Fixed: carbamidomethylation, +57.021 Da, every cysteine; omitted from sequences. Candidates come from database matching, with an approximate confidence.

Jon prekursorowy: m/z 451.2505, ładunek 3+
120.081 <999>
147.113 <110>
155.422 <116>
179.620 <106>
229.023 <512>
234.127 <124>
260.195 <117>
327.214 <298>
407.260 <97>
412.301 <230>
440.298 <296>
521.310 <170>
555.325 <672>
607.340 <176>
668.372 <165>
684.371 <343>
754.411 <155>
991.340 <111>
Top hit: RLGLDEFNFIK
Est. probability: 99%
PTMs: none
Elemental formula: C63H98N16O17
Calculated monoisotopic mass: 1350.7296 Da
Precursor mass error: +0.1 ppm
Explained intensity: 73%
Cleavages seen: 8 of 10
Taxon: Homo sapiens
Neutral mass: 1350.730 Da
Residues whose order the peaks leave open: R1-G3
Ions assigned:
120.081,imm F
147.113,y1
260.195,y2
327.214,b3
407.260,y3
412.301,a4
440.298,b4
521.310,y4
555.325,b5
668.372,y5
684.371,b6

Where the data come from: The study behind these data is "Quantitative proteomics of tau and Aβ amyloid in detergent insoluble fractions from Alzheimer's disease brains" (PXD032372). This sample is of Homo sapiens origin. Recorded for this sample: material: frontal cortex; clinical group: Alzheimer's disease. Proteins were proteolysed with trypsin. Fragmentation: HCD; instrument: Orbitrap Eclipse.